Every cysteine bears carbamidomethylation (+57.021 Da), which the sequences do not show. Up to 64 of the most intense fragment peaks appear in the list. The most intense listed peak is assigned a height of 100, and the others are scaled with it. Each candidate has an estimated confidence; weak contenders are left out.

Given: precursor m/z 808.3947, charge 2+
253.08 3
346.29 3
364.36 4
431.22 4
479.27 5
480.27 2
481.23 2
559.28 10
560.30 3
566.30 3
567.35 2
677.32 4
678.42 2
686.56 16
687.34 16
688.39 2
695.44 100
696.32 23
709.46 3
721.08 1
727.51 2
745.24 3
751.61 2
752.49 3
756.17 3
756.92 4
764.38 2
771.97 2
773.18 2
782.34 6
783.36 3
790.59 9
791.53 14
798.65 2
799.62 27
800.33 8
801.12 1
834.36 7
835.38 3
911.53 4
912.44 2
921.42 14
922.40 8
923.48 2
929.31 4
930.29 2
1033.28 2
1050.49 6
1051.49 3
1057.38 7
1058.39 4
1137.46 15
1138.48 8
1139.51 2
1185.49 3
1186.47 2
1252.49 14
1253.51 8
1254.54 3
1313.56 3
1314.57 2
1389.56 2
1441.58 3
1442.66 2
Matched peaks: 431.22 -> y_3, 559.28 -> y_4, 687.34 -> y_5, 834.36 -> y_6, 921.42 -> y_7, 1050.49 -> y_8, 1137.46 -> y_9, 1252.49 -> y_10, 1389.56 -> y_11, 479.27 -> b_4, 566.30 -> b_5, 782.34 -> b_7, 929.31 -> b_8, 1057.38 -> b_9, 1185.49 -> b_10, 1313.56 -> b_11, 1441.58 -> b_12, 686.56 -> y_11-H2O²⁺, 346.29 -> b_3-H2O, 677.32 -> b_6-H2O, 764.38 -> b_7-H2O, 911.53 -> b_8-H2O, 695.44 -> y_11²⁺ or b_6, 799.62 -> prec-H2O²⁺, 800.33 -> prec-NH3²⁺, 480.27 -> b_4 iso1, 560.30 -> y_4 iso1, 678.42 -> b_6-H2O iso1, 688.39 -> y_5 iso1, 783.36 -> b_7 iso1, 835.38 -> y_6 iso1, 912.44 -> b_8-H2O iso1, 922.40 -> y_7 iso1, 930.29 -> b_8 iso1, 1051.49 -> y_8 iso1, 1058.39 -> b_9 iso1, 1138.48 -> y_9 iso1, 1186.47 -> b_10 iso1, 1253.51 -> y_10 iso1, 1314.57 -> b_11 iso1, 1442.66 -> b_12 iso1
Candidate peptides: {"LIHDSESFQQQQR": "very high, 99%"}
Monoisotopic mass: 1614.7750 Da; Precursor error: -0.1 ppm; Precursor neutral mass: 1614.775 Da; Residues the ladder does not order: none

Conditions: Sample from Magallana gigas. Sample details: material: gill mitochondria; extract: phosphoprotein-enriched mitochondrial proteins. The enzyme used for digestion was trypsin. Fragment m/z values are accurate only to about 0.5.